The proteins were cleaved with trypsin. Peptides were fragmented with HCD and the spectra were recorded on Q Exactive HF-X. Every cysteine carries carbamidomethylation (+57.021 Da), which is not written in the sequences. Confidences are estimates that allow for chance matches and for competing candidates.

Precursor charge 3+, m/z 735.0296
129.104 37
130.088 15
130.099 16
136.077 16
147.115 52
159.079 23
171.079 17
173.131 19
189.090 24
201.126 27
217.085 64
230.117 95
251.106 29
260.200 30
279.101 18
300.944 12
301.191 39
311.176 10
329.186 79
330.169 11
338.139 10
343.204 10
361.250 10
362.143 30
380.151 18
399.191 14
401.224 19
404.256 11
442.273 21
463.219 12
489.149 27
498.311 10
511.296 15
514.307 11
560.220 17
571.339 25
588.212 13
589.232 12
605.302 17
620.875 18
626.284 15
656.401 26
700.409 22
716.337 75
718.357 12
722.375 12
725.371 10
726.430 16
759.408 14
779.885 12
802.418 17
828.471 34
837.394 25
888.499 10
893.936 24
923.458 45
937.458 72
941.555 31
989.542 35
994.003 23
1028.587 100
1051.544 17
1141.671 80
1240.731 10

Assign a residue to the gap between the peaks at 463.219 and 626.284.
The separation is 163.065, consistent with tyrosine (Y) at residue mass 163.063.

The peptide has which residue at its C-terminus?
It is lysine (K).

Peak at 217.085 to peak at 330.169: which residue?
The observed gap, 113.084, agrees with the residue mass of leucine or isoleucine (L/I), 113.084.

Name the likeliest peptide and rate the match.
TDISLDDTYQKPTVYSNDK [99%]

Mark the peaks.
147.12 y1 | 463.22 y4 | 626.28 y5 | 923.46 y8 | 1051.54 y9 | 722.38 y12^2 | 779.89 y13^2 | 837.39 y14^2 | 893.94 y15^2 | 937.46 y16^2 | 994.00 y17^2 | 217.09 b2 | 330.17 b3 | 129.10 y1-18 | 130.09 y1-17 | 399.19 b4-18 | 189.09 a2 | 380.15 internal DTY | 136.08 imm Y